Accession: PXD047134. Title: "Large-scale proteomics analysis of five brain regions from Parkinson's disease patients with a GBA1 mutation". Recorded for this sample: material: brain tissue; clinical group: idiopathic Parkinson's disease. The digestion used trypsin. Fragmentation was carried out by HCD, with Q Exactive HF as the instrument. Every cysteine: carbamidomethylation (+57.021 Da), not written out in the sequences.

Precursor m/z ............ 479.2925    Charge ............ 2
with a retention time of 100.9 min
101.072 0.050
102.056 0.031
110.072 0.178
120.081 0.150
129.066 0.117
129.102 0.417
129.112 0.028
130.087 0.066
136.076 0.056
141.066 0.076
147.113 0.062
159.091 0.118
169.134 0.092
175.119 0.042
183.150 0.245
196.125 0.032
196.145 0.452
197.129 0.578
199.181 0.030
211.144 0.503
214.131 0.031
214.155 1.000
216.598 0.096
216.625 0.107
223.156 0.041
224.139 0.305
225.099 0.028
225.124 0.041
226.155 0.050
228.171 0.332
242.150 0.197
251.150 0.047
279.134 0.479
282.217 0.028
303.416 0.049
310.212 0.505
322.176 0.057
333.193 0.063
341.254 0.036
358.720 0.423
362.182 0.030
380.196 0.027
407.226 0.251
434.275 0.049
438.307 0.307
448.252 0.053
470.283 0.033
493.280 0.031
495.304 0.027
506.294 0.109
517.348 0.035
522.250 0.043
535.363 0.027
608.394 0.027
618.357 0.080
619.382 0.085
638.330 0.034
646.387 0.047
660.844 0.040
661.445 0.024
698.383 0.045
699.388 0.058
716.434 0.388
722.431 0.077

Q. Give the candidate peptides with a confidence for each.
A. QLPLVKPY, 99%

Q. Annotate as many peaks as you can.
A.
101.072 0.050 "a1"
102.056 0.031 "unknown"
110.072 0.178 "unknown"
120.081 0.150 "unknown"
129.066 0.117 "unknown"
129.102 0.417 "unknown"
129.112 0.028 "unknown"
130.087 0.066 "unknown"
136.076 0.056 "imm. Y"
141.066 0.076 "unknown"
147.113 0.062 "unknown"
159.091 0.118 "unknown"
169.134 0.092 "unknown"
175.119 0.042 "unknown"
183.150 0.245 "unknown"
196.125 0.032 "unknown"
196.145 0.452 "unknown"
197.129 0.578 "unknown"
199.181 0.030 "unknown"
211.144 0.503 "unknown"
214.131 0.031 "unknown"
214.155 1.000 "a2"
216.598 0.096 "unknown"
216.625 0.107 "unknown"
223.156 0.041 "unknown"
224.139 0.305 "b2-H2O"
225.099 0.028 "unknown"
225.124 0.041 "b2-NH3"
226.155 0.050 "unknown"
228.171 0.332 "unknown"
242.150 0.197 "b2"
251.150 0.047 "unknown"
279.134 0.479 "y2"
282.217 0.028 "unknown"
303.416 0.049 "unknown"
310.212 0.505 "internal-PLV"
322.176 0.057 "b3-NH3"
333.193 0.063 "unknown"
341.254 0.036 "internal-LVK"
358.720 0.423 "y6 2+"
362.182 0.030 "unknown"
380.196 0.027 "unknown"
407.226 0.251 "y3"
434.275 0.049 "b4-H2O"
438.307 0.307 "internal-PLVK"
448.252 0.053 "unknown"
470.283 0.033 "precursor-H2O 2+"
493.280 0.031 "unknown"
495.304 0.027 "unknown"
506.294 0.109 "y4"
517.348 0.035 "unknown"
522.250 0.043 "unknown"
535.363 0.027 "internal-PLVKP"
608.394 0.027 "unknown"
618.357 0.080 "unknown"
619.382 0.085 "y5"
638.330 0.034 "unknown"
646.387 0.047 "unknown"
660.844 0.040 "unknown"
661.445 0.024 "b6-H2O"
698.383 0.045 "unknown"
699.388 0.058 "unknown"
716.434 0.388 "y6"
722.431 0.077 "unknown"